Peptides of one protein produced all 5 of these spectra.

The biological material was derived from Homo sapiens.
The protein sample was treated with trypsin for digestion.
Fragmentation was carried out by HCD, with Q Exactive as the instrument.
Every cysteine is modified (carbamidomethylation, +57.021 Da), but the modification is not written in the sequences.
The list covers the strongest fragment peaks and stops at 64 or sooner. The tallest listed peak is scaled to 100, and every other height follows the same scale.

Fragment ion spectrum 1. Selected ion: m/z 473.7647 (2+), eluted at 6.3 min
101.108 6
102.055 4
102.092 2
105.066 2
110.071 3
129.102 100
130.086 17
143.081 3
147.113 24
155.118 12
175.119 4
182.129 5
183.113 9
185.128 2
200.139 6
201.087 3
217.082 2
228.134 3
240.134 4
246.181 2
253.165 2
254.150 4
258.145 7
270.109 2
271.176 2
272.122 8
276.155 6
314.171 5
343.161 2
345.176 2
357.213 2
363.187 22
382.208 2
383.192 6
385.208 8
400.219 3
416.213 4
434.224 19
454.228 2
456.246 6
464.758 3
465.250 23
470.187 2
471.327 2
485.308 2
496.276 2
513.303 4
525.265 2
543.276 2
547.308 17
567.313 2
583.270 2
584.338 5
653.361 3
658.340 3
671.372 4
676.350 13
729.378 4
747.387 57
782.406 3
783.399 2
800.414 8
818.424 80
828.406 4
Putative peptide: KAAEIASEK
Conf.: 0.99
Competing matches: none close
Interpreted peaks:
mz,ion
147.113,y_1
276.155,y_2
363.187,y_3
434.224,y_4
547.308,y_5
676.350,y_6
747.387,y_7
818.424,y_8
200.139,b_2
271.176,b_3
400.219,b_4
513.303,b_5
584.338,b_6
671.372,b_7
800.414,b_8
129.102,y_1-18
130.086,y_1-17
258.145,y_2-18
345.176,y_3-18
416.213,y_4-18
658.340,y_6-18
729.378,y_7-18
182.129,b_2-18
183.113,b_2-17
253.165,b_3-18
254.150,b_3-17
382.208,b_4-18
383.192,b_4-17
496.276,b_5-17
567.313,b_6-17
653.361,b_7-18
782.406,b_8-18
101.108,a_1
485.308,a_5
464.758,p-18^2+
465.250,p-17^2+
143.081,int AA
185.128,int IA
201.087,int AE
217.082,int SE
272.122,int AAE
314.171,int AEI
385.208,int AAEI
102.055,imm E

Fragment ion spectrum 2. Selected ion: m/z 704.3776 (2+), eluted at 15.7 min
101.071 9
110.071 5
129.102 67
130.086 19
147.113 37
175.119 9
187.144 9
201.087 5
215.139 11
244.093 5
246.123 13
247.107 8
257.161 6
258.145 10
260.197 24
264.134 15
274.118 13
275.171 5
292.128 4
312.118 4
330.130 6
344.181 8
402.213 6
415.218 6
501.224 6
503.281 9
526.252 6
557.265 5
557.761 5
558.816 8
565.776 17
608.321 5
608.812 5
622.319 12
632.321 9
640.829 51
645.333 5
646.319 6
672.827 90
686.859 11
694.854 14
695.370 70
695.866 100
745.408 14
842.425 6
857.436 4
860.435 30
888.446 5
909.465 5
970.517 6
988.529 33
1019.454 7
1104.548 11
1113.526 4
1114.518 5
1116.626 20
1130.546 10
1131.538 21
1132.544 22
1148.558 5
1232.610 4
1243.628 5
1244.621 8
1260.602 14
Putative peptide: QYKKDLENEIK
Conf.: 0.99
Competing matches: none close
Interpreted peaks:
mz,ion
147.113,y_1
260.197,y_2
503.281,y_4
632.321,y_5
745.408,y_6
860.435,y_7
988.529,y_8
1116.626,y_9
558.816,y_9^2+
292.128,b_2
1148.558,b_9
129.102,y_1-18
130.086,y_1-17
842.425,y_7-18
970.517,y_8-18
274.118,b_2-18
402.213,b_3-18
645.333,b_5-18
646.319,b_5-17
888.446,b_7-17
1130.546,b_9-18
1131.538,b_9-17
565.776,b_9-18^2+
1243.628,b_10-18
1244.621,b_10-17
622.319,b_10-18^2+
101.071,a_1
264.134,a_2
695.370,p-18^2+
695.866,p-17^2+
244.093,int EN
1132.544,b_9-17 M+1

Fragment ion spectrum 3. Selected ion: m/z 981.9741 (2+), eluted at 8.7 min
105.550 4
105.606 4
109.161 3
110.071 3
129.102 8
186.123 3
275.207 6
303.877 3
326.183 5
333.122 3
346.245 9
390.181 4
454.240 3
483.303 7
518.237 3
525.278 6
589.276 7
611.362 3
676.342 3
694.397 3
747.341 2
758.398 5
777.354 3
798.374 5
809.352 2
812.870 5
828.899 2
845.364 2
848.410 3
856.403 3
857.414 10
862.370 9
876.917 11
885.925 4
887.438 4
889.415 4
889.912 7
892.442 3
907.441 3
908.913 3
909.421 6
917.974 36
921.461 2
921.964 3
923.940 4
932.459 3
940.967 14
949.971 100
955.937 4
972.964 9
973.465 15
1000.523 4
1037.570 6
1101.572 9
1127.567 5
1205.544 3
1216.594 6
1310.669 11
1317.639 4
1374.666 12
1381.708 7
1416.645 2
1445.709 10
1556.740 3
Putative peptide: GKGM(ox)QAGTDTLEM(ox)QHAKK
Conf.: 0.99
Competing matches: none close
Interpreted peaks:
mz,ion
275.207,y_2
346.245,y_3
483.303,y_4
611.362,y_5
758.398,y_6
887.438,y_7
1000.523,y_8
1101.572,y_9
1216.594,y_10
1317.639,y_11
1374.666,y_12
1445.709,y_13
889.415,y_16^2+
186.123,b_2
390.181,b_4
518.237,b_5
589.276,b_6
747.341,b_8
862.370,b_9
1205.544,b_12
809.352,b_15^2+
908.913,b_17^2+
129.102,y_1-18
694.397,y_6-64
1037.570,y_9-64
1310.669,y_12-64
1381.708,y_13-64
1556.740,y_14-17
857.414,y_16-64^2+
326.183,b_4-64
454.240,b_5-64
525.278,b_6-64
798.374,b_9-64
1416.645,b_14-64
949.971,p-64^2+
972.964,p-18^2+
973.465,p-17^2+
333.122,int GM(ox)Q
110.071,imm H
889.912,y_16^2+ M+1
909.421,b_17^2+ M+1

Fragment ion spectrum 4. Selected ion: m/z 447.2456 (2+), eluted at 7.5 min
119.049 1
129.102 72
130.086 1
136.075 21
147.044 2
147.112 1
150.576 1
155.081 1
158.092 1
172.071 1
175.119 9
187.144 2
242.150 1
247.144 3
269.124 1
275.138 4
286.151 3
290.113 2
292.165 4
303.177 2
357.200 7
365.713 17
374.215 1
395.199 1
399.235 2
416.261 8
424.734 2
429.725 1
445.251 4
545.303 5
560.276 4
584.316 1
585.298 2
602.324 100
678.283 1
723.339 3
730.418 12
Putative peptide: YKGELQR
Conf.: 0.99
Competing matches: none close
Interpreted peaks:
mz,ion
175.119,y_1
303.177,y_2
416.261,y_3
545.303,y_4
602.324,y_5
730.418,y_6
365.713,y_6^2+
292.165,b_2
158.092,y_1-17
286.151,y_2-17
399.235,y_3-17
584.316,y_5-18
585.298,y_5-17
357.200,y_6-17^2+
275.138,b_2-17
242.150,int LQ
136.075,imm Y
Likely interfering peptide: GNYDAAQR (2+, m/z 447.71): b_2 172.071, y_3 374.215, y_4 445.251, y_5 560.276, y_6 723.339

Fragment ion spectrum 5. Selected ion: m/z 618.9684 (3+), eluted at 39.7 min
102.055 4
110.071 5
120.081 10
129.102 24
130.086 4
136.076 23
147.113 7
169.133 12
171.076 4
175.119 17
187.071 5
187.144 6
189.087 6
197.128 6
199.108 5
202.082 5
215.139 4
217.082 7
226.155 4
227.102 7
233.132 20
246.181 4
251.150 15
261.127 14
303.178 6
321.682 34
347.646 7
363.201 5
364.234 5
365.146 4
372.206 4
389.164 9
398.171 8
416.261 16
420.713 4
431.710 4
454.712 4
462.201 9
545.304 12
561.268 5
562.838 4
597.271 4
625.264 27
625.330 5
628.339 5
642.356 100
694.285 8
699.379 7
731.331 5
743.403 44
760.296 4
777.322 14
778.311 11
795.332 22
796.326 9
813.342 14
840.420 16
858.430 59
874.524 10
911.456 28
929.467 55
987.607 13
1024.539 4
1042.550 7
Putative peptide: M(ox)LSNYSTIADTPEIQR
Conf.: 0.99
Competing matches: none close
Interpreted peaks:
mz,ion
175.119,y_1
303.178,y_2
416.261,y_3
545.304,y_4
642.356,y_5
321.682,y_5^2+
743.403,y_6
372.206,y_6^2+
858.430,y_7
929.467,y_8
1042.550,y_9
261.127,b_2
462.201,b_4
625.264,b_5
813.342,b_7
625.330,y_5-17
363.201,y_6-18^2+
840.420,y_7-18
420.713,y_7-18^2+
911.456,y_8-18
1024.539,y_9-18
197.128,b_2-64
561.268,b_5-64
694.285,b_6-18
795.332,b_7-18
233.132,a_2
597.271,a_5
171.076,int ST-18
187.071,int AD
187.144,int TI-28
189.087,int ST
199.108,int TP
202.082,int SN
215.139,int TI
217.082,int DT
227.102,int PE
365.146,int SNY
102.055,imm E
136.076,imm Y

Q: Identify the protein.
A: Nebulette (NEBL, O76041).

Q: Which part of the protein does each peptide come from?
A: GKGMQAGTDTLEMQHAKK (459-476), KAAEIASEK (476-484), QYKKDLENEIK (522-532), MLSNYSTIADTPEIQR (567-582), YKGELQR (688-694).

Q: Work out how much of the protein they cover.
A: 60 of 1014 residues, which is 6%.